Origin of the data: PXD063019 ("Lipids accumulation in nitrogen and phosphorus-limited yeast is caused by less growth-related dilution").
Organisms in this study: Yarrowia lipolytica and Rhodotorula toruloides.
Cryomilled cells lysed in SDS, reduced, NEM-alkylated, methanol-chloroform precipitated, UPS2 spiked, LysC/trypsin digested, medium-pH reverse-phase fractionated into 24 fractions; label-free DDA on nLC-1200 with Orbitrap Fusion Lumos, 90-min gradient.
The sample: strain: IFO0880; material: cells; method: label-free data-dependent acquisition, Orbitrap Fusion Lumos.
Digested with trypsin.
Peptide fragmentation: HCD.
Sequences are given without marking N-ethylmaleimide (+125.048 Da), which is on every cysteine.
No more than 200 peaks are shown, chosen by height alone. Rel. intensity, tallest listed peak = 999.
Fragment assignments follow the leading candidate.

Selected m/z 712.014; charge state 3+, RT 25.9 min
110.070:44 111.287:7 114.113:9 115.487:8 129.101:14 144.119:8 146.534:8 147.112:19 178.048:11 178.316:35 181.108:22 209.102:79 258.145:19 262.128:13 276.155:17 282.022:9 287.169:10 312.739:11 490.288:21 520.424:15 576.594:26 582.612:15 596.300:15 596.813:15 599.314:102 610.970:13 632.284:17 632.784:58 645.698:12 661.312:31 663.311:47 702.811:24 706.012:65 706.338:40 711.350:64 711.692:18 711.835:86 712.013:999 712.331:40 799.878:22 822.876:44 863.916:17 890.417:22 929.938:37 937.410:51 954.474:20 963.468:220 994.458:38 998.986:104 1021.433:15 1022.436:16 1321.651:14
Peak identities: 110.070 (imm(H)) | 129.101 (y1-H2O) | 147.112 (y1) | 181.108 (a2) | 209.102 (b2) | 258.145 (y2-H2O) | 262.128 (b3-H2O) | 276.155 (y2) | 490.288 (y4) | 599.314 (y10 2+) | 661.312 (b12 2+) | 706.012 (parent-H2O 3+) | 706.338 (parent-NH3 3+) | 712.013 (parent 3+) | 799.878 (y14 2+) | 822.876 (b15 2+) | 863.916 (y15 2+) | 929.938 (b17 2+) | 937.410 (b9) | 954.474 (y17-H2O 2+) | 963.468 (y17 2+) | 994.458 (b18 2+) | 998.986 (y18 2+)
ID: HAAQQAQSDIRDHADTLEK
Conf.: 99%
Theoretical neutral mass: 2133.0199 Da
Explained intensity: 76%
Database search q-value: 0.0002
Residues the ladder does not order: A3-Q4, A6-D9, I10-D12, H13-D15, T16-L17